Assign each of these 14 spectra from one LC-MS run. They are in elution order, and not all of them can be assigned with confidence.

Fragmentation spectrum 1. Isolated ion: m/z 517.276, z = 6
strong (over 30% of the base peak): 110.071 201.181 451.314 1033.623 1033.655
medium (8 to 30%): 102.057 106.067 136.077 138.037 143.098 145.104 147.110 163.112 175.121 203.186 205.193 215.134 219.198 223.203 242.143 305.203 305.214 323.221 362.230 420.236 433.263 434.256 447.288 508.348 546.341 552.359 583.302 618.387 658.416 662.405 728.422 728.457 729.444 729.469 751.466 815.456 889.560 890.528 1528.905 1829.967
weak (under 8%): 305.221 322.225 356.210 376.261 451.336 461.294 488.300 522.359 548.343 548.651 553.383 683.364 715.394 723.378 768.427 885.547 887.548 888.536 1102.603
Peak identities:
| m/z | ion |
|---|---|
| 451.314 | y1 |
| 1829.967 | b8 |
| 420.236 | b1 |
| 552.359 | y2 |
| 1528.905 | b5 |
| 768.427 | y4 |
| 548.651 | b6 3+ |
Putative peptide: (+304.21)-DK(+304.21)K(+304.21)DEN(+0.98)GEMVEAASETK(+304.21)
ID confidence: more likely than not, 65%
Could also be: (+304.21)-DK(+304.21)K(+304.21)DENGEMVEAASETK(+304.21) isolated at M+1 (less likely, 5%)

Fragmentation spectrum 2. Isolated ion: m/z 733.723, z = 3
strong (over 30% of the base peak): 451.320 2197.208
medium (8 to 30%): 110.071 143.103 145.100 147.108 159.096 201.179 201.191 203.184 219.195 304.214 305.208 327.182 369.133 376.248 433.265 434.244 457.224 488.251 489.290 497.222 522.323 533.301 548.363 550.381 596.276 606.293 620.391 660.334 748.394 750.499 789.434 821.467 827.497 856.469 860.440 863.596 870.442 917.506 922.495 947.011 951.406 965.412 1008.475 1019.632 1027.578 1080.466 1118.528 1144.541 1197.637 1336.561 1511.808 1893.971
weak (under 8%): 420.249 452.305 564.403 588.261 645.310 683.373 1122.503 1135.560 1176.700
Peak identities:
| m/z | ion |
|---|---|
| 451.320 | y1 |
| 305.208 | intact tag |
| 1336.561 | b10 |
| 951.406 | b6 |
| 750.499 | y4 |
| 550.381 | y2 |
| 1080.466 | b7 |
| 606.293 | b3 |
| 863.596 | y5 |
Putative peptide: (+304.21)-GEN(+0.98)ESEEQGAIVTVK(+304.21)
ID confidence: more likely than not, 80%

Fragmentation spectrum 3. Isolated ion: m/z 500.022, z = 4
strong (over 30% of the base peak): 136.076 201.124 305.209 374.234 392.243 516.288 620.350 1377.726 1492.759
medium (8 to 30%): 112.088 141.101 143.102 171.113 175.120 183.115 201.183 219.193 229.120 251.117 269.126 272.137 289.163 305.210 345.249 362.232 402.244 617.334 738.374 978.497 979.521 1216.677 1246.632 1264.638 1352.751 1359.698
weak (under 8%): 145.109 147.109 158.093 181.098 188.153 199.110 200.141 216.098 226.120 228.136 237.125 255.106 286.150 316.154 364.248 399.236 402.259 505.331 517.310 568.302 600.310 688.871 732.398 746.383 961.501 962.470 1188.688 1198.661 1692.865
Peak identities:
| m/z | ion |
|---|---|
| 392.243 | b1 |
| 136.076 | imm Y |
| 620.350 | b3 |
| 516.288 | y4 |
| 175.120 | y1 |
| 978.497 | y8 |
| 402.244 | y3 |
| 617.334 | y5 |
| 272.137 | y2-NH3 |
| 289.163 | y2 |
| 112.088 | imm R-NH3 |
| 1246.632 | y10-NH3 |
| 1359.698 | y11-NH3 |
| 1216.677 | b8 |
| 305.210 | intact tag |
| 1198.661 | b8-H2O |
| 158.093 | y1-NH3 |
| 1188.688 | a8 |
| 505.331 | b2 |
| 216.098 | int(TN) |
| 286.150 | int(ER) |
| 399.236 | int(IER) |
| 200.141 | int(NL-CO) |
| 746.383 | y12 2+ |
| 364.248 | a1 |
| 732.398 | b10-NH3 2+ |
| 688.871 | y11 2+ |
| 600.310 | y5-NH3 |
| 228.136 | int(NL) |
Putative peptide: (+304.21)-SLDIERPTYTNLNR isolated at M+1
ID confidence: highly likely, 90%
Bond coverage: 10 of 13

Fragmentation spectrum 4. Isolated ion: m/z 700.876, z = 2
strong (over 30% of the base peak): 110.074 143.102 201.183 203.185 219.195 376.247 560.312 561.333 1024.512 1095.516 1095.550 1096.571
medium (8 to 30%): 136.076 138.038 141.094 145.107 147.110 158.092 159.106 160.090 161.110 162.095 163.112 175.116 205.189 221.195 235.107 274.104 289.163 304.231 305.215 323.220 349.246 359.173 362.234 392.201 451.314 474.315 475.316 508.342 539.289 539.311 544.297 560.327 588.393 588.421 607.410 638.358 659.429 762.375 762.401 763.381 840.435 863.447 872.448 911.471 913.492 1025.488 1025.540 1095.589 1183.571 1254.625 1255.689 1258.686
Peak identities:
| m/z | ion |
|---|---|
| 376.247 | b1 |
| 560.312 | y6 |
| 1024.512 | y10 |
| 539.311 | b2 |
| 136.076 | imm Y |
| 840.435 | b5 |
| 158.092 | y1-NH3 |
| 274.104 | int(SDA) |
| 175.116 | y1 |
| 763.381 | y8 M+1 |
| 289.163 | y3 |
| 762.375 | y8 |
| 911.471 | b6 |
Putative peptide: (+304.21)-AYVSDALSGGR isolated at M+1
ID confidence: almost certain, 99%
Bond coverage: 7 of 10

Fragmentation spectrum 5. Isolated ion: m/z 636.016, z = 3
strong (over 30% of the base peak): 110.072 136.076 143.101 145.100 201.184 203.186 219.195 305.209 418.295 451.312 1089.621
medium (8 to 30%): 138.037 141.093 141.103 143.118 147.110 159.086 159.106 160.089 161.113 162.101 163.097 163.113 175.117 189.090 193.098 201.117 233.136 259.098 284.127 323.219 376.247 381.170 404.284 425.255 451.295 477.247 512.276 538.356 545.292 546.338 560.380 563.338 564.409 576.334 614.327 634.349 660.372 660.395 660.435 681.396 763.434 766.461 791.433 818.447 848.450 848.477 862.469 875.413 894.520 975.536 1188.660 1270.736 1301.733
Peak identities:
| m/z | ion |
|---|---|
| 136.076 | imm Y |
| 451.312 | y1 |
| 305.209 | intact tag |
| 418.295 | b1 |
| 660.395 | b3 |
| 848.450 | b5 |
| 564.409 | y2 |
| 766.461 | y4 |
| 894.520 | y6 |
| 791.433 | b4 |
| 614.327 | y9-H2O 2+ |
Putative peptide: (+304.21)-LQNMGYGASDLK(+304.21) isolated at M+1
ID confidence: almost certain, 99%
Bond coverage: 8 of 11

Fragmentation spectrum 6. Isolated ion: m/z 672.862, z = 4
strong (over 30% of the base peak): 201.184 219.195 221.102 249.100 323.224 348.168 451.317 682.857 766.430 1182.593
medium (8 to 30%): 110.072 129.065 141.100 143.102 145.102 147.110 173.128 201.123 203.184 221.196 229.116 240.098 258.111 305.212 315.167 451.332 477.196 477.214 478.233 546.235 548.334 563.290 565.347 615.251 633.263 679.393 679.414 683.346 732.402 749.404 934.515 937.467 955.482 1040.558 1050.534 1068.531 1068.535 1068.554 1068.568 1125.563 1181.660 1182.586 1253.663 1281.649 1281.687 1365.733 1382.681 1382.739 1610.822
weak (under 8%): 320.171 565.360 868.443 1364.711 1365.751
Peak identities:
| m/z | ion |
|---|---|
| 766.430 | y4 |
| 682.857 | b11-H2O 2+ |
| 1182.593 | b9 |
| 451.317 | y1 |
| 683.346 | b11-NH3 2+ |
| 563.290 | b8 2+ |
| 305.212 | intact tag |
| 1382.739 | b11 |
| 1610.822 | b13 |
| 937.467 | b6-H2O |
| 1050.534 | b7-H2O |
| 749.404 | y4-NH3 |
| 955.482 | b6 |
| 679.414 | y3 |
| 315.167 | int(ISN) |
| 1281.687 | b10 |
| 732.402 | b12-H2O 2+ |
| 548.334 | y2-NH3 |
| 1125.563 | b8 |
| 110.072 | imm H |
| 1068.568 | b7 |
| 1364.711 | b11-H2O |
| 868.443 | b5 |
| 565.360 | y2 |
Putative peptide: (+304.21)-Q(-17.03)HVESSLGGVTVEQAISNNK(+304.21)
ID confidence: more likely than not, 70%

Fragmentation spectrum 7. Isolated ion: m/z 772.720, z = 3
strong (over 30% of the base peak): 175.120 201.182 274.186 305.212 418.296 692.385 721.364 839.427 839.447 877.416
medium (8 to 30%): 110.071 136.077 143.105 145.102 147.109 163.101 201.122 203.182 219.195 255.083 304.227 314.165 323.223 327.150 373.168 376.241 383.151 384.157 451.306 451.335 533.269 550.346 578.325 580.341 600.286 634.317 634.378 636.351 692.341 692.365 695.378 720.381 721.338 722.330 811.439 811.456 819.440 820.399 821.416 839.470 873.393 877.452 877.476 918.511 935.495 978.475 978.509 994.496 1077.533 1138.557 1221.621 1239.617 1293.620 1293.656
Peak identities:
| m/z | ion |
|---|---|
| 274.186 | y2 |
| 418.296 | b1 |
| 839.447 | b5 |
| 175.120 | y1 |
| 305.212 | intact tag |
| 978.475 | y10 |
| 721.338 | y7 |
| 811.439 | a5 |
| 634.317 | y6 |
| 1138.557 | b8 |
| 692.365 | b4 |
| 877.452 | y9 |
| 533.269 | y5 |
| 1077.533 | y11 |
| 821.416 | b5-H2O |
| 1239.617 | b9 |
| 1293.620 | y13 |
| 578.325 | b2 |
Putative peptide: (+304.21)-LC(+57.02)GGFPSN(+0.98)TVTGVSTSGDVR
ID confidence: highly likely, 95%
Bond coverage: 14 of 19

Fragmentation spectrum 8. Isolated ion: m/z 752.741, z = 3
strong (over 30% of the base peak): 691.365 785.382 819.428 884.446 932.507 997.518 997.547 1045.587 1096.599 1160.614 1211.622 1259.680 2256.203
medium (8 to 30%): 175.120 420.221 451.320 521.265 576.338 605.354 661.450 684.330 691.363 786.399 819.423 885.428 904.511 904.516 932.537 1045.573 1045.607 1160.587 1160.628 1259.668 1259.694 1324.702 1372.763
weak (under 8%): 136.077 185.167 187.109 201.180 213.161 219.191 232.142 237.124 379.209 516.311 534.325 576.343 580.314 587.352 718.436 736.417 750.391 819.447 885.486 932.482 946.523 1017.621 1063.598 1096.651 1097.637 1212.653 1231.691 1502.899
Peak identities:
| m/z | ion |
|---|---|
| 2256.203 | p |
| 785.382 | y7 |
| 1096.599 | y10 |
| 932.507 | b5 |
| 691.365 | b3 |
| 884.446 | y8 |
| 819.428 | b4 |
| 997.518 | y9 |
| 1211.622 | y11 |
| 1045.587 | b6 |
| 1372.763 | b9 |
| 684.330 | y6 |
| 521.265 | y5 |
| 1160.628 | b7 |
| 175.120 | y1 |
| 1324.702 | y12 |
| 1259.694 | b8 |
| 420.221 | y4 |
| 904.516 | a5 |
| 213.161 | int(VL) |
| 576.343 | b2 |
| 736.417 | b10 2+ |
| 1231.691 | a8 |
| 136.077 | imm Y |
Putative peptide: (+304.21)-RDDQILN(+0.98)VLVTYTASSR
ID confidence: almost certain, 99%
Bond coverage: 13 of 16

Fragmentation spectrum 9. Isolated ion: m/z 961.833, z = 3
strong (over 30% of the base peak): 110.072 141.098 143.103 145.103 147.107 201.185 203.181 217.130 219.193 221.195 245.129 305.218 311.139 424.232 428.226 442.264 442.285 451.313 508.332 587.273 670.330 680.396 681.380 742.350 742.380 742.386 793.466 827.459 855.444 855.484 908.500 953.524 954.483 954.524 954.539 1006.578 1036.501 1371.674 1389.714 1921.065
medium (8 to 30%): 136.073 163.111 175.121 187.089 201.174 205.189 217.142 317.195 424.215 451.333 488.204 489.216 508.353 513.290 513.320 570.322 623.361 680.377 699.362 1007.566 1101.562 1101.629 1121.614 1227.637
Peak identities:
| m/z | ion |
|---|---|
| 742.380 | b5 |
| 508.332 | y2 |
| 908.500 | y6 |
| 954.524 | b7 |
| 827.459 | a6 |
| 451.313 | y1 |
| 442.264 | b1 |
| 680.396 | y4 |
| 1371.674 | b12-H2O |
| 793.466 | y5 |
| 1389.714 | b12 |
| 855.444 | b6 |
| 428.226 | b6 2+ |
| 110.072 | imm H |
| 623.361 | y3 |
| 1007.566 | y7 |
| 699.362 | y10 2+ |
| 1121.614 | y8 |
| 1227.637 | b10-H2O |
| 570.322 | b3 |
Putative peptide: (+304.21)-HAGGDIVFGSGSPFENVDLGN(+0.98)GK(+304.21)
ID confidence: almost certain, 99%
Bond coverage: 15 of 22

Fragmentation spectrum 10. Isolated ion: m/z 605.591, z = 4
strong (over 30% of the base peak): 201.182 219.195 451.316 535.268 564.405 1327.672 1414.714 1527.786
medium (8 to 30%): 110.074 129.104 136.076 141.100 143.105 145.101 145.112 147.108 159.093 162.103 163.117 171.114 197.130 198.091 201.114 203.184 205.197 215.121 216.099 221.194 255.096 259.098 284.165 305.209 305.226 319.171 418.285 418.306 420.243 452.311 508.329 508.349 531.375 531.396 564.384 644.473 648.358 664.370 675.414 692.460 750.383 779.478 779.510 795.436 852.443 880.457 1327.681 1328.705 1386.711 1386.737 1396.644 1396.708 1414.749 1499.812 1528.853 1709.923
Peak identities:
| m/z | ion |
|---|---|
| 451.316 | y1 |
| 1414.714 | b10 |
| 535.268 | b2 |
| 1527.786 | b11 |
| 564.405 | y2 |
| 1386.711 | a10 |
| 420.243 | b1 |
| 1499.812 | a11 |
| 1396.708 | b10-H2O |
| 1709.923 | b13-H2O |
| 1327.681 | b9 |
| 692.460 | y3 |
| 779.478 | y4 |
| 648.358 | b3 |
Putative peptide: (+304.21)-DDLRLPTDD(-18.01)SLLSQIK(+304.21)
ID confidence: less likely, 30%
Could also be: (+304.21)-DDLRLPTD(-18.01)DSLLSQIK(+304.21) (less likely, 30%); (+304.21)-DDLRLPT(-18.01)DDSLLSQIK(+304.21) (less likely, 20%)

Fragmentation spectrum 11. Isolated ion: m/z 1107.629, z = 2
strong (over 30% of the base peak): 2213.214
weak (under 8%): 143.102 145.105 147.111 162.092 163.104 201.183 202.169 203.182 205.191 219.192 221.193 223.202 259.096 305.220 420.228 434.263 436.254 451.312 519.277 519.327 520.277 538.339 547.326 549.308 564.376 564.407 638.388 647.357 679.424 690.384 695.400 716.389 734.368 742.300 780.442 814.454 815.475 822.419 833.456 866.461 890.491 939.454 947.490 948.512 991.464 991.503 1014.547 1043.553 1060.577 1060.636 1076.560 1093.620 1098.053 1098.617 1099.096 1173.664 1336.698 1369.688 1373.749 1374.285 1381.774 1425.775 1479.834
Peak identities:
| m/z | ion |
|---|---|
| 2213.214 | p |
| 420.228 | b1 |
| 1060.577 | b8 |
| 451.312 | y1 |
| 833.456 | b5 |
| 564.407 | y2 |
| 947.490 | b7 |
| 1173.664 | b9 |
| 647.357 | b3 |
| 716.389 | b4-H2O |
| 890.491 | b6 |
| 679.424 | y3 |
| 1043.553 | b8-NH3 |
| 1479.834 | y11 |
Putative peptide: (+304.21)-DVQSVGGILTMEDLK(+304.21) isolated at M+1
ID confidence: highly likely, 90%
Bond coverage: 11 of 14

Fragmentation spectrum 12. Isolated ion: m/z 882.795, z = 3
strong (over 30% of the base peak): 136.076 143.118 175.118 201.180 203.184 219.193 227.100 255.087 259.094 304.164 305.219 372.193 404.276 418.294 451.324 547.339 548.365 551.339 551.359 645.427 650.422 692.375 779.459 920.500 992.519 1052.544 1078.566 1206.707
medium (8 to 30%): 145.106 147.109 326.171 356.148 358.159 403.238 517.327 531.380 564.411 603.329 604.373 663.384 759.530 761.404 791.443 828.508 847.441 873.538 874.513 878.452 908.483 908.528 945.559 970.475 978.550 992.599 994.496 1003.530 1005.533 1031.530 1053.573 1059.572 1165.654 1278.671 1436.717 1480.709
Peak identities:
| m/z | ion |
|---|---|
| 1078.566 | y9 |
| 404.276 | b1 |
| 1052.544 | b7 |
| 779.459 | b4 |
| 175.118 | y1 |
| 650.422 | b3 |
| 920.500 | y7 |
| 304.164 | y2 |
| 551.359 | b2 |
| 1165.654 | b8 |
| 791.443 | y6 |
| 1480.709 | y13 |
| 403.238 | y3 |
| 1278.671 | y11 |
| 1436.717 | b11-H2O |
| 663.384 | y5 |
| 358.159 | int(VEE) |
Putative peptide: (+304.21)-VFVEESGISDSLSAEQFLVER isolated at M+1
ID confidence: almost certain, 99%
Bond coverage: 14 of 20

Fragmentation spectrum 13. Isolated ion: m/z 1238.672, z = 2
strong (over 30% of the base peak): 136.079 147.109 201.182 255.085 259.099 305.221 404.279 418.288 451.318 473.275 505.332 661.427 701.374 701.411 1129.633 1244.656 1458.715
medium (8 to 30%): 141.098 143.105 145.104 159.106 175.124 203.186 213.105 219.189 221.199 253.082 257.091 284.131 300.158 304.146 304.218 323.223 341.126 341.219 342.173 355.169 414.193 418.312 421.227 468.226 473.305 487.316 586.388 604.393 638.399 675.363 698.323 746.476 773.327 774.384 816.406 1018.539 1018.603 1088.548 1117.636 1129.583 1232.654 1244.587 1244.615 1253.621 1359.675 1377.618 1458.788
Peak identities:
| m/z | ion |
|---|---|
| 473.275 | y4 |
| 661.427 | b4 |
| 1244.656 | y11 |
| 505.332 | b2 |
| 1458.715 | y13 |
| 1129.633 | y10 |
| 487.316 | b2-H2O |
| 1232.654 | b9 |
| 604.393 | b3 |
| 1359.675 | y12 |
| 1117.636 | b8 |
| 816.406 | y7 |
| 586.388 | b3-H2O |
Putative peptide: (+304.21)-ISVGIEDVN(+0.98)DLISDLDNALR
ID confidence: more likely than not, 65%

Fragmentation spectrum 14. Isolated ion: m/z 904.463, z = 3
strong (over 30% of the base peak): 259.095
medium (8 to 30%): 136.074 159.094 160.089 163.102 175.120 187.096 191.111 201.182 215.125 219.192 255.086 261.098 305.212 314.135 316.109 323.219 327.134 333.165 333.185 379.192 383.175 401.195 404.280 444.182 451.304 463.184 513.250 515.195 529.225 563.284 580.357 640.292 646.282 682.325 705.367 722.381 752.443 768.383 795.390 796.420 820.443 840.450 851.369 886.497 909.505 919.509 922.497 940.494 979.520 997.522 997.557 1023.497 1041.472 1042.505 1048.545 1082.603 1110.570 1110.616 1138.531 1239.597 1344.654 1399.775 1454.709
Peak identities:
| m/z | ion |
|---|---|
| 979.520 | b8-H2O |
| 1239.597 | y10 |
| 175.120 | y1 |
| 997.522 | b8 |
| 682.325 | y5 |
| 1138.531 | y9 |
| 940.494 | b7 |
| 159.094 | imm W |
| 404.280 | b1 |
| 1110.616 | b9 |
| 1454.709 | y12 |
| 305.212 | intact tag |
| 922.497 | b7-H2O |
Putative peptide: (+304.21)-VGFSGSTGLFSQTN(+0.98)DILSWSFR
ID confidence: more likely than not, 75%

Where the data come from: The sample material stems from Arachis hypogaea. Proteomic identification and quantitation of peanut shells under different treatment conditions. Samples were iTRAQ-labelled, pooled into two multiplexed sets, and each set was separated into high-pH reversed-phase fractions analysed by LC-MS/MS. Conditions of this sample: run type: fraction series; material: shell; extract: high-pH reversed-phase peptide fraction; itraq channels: mixed treatment conditions. Digest: trypsin. For these measurements the instrument was TripleTOF 5600.